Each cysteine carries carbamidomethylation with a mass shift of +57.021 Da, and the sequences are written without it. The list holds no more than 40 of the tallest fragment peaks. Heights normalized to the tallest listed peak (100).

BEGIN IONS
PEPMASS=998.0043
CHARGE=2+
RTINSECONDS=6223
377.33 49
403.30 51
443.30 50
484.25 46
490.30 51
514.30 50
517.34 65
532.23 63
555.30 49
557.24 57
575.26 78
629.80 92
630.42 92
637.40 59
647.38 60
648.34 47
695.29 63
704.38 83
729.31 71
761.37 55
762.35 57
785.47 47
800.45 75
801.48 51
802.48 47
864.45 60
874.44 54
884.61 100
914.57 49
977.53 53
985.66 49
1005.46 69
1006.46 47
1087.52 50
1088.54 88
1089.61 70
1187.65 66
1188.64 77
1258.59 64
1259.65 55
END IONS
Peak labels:
y3 +ETK 377.33
y4 +L 490.30
y5 +F 637.40
y7 +NL 864.45
y8 +I 977.53
b5 575.26
b5-H2O 557.24
Shortlist:
  GEM(ox)QLNTDIINLFLETK 90%
Modifications: oxidation on M3
Molecular formula: C87H143N21O30S
Calculated monoisotopic mass: 1994.0030 Da
Cleavages seen: 6 of 16
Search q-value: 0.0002
Neutral mass: 1993.994 Da

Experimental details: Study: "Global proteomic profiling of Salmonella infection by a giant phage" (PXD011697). Derived from Salmonella phage SPN3US. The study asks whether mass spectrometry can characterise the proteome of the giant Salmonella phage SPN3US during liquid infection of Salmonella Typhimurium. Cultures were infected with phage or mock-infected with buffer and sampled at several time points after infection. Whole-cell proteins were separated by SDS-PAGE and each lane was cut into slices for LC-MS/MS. Cleaved with trypsin. Data acquired on Orbitrap Fusion Lumos. Fragment m/z values are accurate only to about 0.5.